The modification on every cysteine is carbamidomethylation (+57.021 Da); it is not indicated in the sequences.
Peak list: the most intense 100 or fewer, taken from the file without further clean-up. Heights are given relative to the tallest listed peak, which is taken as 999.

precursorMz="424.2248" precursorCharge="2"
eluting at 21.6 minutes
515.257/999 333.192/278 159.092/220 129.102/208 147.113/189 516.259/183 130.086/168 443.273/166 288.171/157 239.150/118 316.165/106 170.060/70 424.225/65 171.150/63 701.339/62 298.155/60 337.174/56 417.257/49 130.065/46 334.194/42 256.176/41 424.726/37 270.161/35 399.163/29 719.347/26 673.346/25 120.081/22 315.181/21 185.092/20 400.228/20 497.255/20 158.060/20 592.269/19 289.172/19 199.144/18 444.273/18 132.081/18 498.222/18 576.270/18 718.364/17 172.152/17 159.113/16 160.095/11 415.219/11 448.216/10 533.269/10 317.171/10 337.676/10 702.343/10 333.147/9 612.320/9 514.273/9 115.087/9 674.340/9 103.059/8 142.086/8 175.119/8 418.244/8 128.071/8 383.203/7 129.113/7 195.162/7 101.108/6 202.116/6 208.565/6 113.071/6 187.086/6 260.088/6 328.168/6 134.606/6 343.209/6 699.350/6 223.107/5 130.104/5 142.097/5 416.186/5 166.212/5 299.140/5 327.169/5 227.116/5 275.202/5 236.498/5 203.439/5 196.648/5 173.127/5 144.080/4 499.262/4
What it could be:
1) VRSGDWK (confidence 98%)
PTMs: none; Monoisotopic mass: 846.4348 Da; Error: +0.3 ppm; Intensity explained: 71%; Backbone bonds with an ion: 5 of 6; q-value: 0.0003; Organism: Homo sapiens; Neutral mass: 846.435 Da; Order not fixed by the main ion series: V1-R2
Fragment matches:
mz,ion
101.108,imm(K)
129.102,y1-H2O
129.113,imm(R)
130.086,y1-NH3
147.113,y1
159.092,imm(W)
160.095,imm(W) isotope
239.150,b2-NH3
256.176,b2
260.088,internal SGD
315.181,y2-H2O
316.165,y2-NH3
317.171,y2-NH3 isotope
333.192,y2
334.194,y2 isotope
343.209,b3
383.203,b4-NH3
400.228,b4
415.219,prec-H2O++
416.186,internal RSGD
424.225,prec++
424.726,prec++ isotope
448.216,y3
497.255,b5-H2O
498.222,b5-NH3
515.257,b5
516.259,b5 isotope
592.269,y5
701.339,b6
702.343,b6 isotope

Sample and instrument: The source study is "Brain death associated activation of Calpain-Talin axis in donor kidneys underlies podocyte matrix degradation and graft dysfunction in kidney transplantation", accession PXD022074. Taxonomy: Homo sapiens. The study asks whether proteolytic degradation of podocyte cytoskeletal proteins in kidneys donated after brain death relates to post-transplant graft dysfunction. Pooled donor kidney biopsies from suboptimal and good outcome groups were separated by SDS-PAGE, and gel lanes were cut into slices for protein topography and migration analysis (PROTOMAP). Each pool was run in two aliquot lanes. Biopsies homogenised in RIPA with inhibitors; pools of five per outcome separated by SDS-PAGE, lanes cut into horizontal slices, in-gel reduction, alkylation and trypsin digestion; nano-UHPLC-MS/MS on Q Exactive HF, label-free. Enzyme: trypsin. These spectra were measured on Q Exactive HF.